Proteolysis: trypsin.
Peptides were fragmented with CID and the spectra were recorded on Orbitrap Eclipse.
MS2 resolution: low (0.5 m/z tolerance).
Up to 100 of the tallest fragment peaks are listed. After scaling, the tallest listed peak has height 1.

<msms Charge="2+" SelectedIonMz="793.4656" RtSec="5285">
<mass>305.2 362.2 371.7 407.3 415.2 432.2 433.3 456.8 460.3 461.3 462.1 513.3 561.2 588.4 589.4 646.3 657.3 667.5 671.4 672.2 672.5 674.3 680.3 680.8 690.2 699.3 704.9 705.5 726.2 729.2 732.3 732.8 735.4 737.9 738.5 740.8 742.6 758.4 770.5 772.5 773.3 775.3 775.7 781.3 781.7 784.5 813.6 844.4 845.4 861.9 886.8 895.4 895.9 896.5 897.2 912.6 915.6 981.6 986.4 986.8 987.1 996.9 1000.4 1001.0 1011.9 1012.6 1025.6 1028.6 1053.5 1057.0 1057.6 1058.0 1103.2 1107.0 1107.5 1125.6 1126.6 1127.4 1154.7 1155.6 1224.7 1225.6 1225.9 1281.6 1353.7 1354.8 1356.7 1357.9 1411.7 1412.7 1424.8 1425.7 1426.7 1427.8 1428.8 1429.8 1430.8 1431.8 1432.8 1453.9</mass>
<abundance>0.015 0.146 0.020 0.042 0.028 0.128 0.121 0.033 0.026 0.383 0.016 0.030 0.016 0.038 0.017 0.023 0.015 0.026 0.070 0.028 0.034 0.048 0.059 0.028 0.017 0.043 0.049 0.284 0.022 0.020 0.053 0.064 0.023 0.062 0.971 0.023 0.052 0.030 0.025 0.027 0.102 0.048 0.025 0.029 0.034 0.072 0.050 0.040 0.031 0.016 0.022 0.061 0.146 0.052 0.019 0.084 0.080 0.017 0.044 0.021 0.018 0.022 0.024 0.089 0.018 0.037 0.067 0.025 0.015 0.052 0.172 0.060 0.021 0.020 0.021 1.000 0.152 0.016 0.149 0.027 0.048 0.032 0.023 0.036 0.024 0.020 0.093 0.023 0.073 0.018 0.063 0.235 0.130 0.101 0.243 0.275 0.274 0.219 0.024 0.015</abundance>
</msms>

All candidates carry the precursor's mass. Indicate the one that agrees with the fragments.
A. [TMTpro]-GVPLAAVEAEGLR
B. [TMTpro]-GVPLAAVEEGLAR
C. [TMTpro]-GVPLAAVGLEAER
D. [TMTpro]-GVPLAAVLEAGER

D fits best.

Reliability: 99%
Ion assignments: 362.2: b1, 415.2: y4-NH3, 432.2: y4, 461.3: b2, 671.4: b4, 672.2: b4 iso1, 674.3: y6, 742.6: b5, 773.3: y7, 784.5: p-H2O++, 813.6: b6, 844.4: y8, 912.6: b7, 915.6: y9, 1025.6: b8, 1028.6: y10, 1125.6: y11, 1126.6: y11 iso1, 1154.7: b9, 1155.6: b9 iso1, 1224.7: y12, 1225.6: y12 iso1, 1411.7: b12, 1412.7: b12 iso1